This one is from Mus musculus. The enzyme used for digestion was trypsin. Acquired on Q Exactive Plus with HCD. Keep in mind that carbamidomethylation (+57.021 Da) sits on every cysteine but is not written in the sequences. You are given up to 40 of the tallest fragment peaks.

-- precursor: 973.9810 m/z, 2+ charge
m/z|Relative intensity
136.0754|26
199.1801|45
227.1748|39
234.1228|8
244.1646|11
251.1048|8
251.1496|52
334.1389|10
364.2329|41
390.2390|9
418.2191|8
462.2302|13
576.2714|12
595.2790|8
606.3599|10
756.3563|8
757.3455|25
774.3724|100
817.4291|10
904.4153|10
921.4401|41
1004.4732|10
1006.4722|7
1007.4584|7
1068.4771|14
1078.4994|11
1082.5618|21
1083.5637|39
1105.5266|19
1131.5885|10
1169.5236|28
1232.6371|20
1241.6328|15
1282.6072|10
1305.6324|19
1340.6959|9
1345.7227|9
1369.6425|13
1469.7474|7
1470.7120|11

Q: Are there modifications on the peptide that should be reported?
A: Yes (oxidation on M9).

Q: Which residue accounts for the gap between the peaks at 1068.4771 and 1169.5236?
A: That is a gap of 101.0465, so it matches threonine (T) (residue mass 101.0477).

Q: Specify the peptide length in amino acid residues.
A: A total of 17 residues.

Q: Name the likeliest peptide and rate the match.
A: LIYSTSLTM[Oxidation]FPTNNNSK
Estimated confidence: 99%

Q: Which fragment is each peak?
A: 774.3724 y7, 199.1801 a2, 921.4401 y8, 227.1748 b2, 1169.5236 y10, 136.0754 imm Y, 757.3455 y7-NH3, 1305.6324 y12-CH4SO, 1105.5266 y10-CH4SO, 1068.4771 y9, 462.2302 y4, 1369.6425 y12, 576.2714 y5, 1004.4732 y9-CH4SO, 904.4153 y8-NH3, 1282.6072 y11, 390.2390 b3, 756.3563 y7-H2O

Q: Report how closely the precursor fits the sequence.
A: Calculated m/z 973.9800 implies an error of +1.0 ppm.